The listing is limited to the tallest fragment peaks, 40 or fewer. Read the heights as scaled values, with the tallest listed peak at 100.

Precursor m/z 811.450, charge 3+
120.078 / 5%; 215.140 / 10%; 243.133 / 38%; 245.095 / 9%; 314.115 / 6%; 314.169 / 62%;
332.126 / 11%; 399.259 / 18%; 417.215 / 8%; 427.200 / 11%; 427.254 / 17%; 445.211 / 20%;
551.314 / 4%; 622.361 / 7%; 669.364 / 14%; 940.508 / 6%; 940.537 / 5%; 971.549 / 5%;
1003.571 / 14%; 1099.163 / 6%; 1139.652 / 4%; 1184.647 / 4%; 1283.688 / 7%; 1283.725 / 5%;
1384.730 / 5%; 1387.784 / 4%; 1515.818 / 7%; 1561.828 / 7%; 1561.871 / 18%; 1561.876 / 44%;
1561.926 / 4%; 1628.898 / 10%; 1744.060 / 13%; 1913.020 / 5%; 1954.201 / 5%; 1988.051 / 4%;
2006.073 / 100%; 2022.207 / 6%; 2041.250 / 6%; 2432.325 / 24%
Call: LEAIPM(+15.99)SIPPEVKFNKPFVFL [very likely, 85%]
Modifications: oxidation on M6; Share of listed intensity explained: 67%; Bond coverage: 6 of 20; Source protein: Alpha-1-antitrypsin (SERPINA1, P01009); Position in protein: 377-397; Organism: Homo sapiens; Residues whose order the peaks leave open: L1-E2, P5-I8, P9-V12, K13-K16, P17-L21
Assignments: 215.140 = a2; 243.133 = b2; 245.095 = internal PM(+15.99); 314.115 = internal PM(+15.99)S-H2O; 314.169 = b3; 332.126 = internal PM(+15.99)S; 399.259 = a4; 427.254 = b4; 445.211 = internal IPM(+15.99)S; 551.314 = internal PPEVK; 622.361 = y5; 1139.652 = y9; 1561.876 = y13; 1988.051 = y17-H2O; 2006.073 = y17; 2432.325 = parent

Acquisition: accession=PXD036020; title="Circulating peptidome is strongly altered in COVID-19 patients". The sample is from Homo sapiens. Recorded for this sample: material: citrate plasma; extract: peptides (anion exchange enrichment, C18 SPE); clinical group: SARS-CoV-2 negative control. These are peptides measured without any protease digest. MS used: Q Exactive Plus.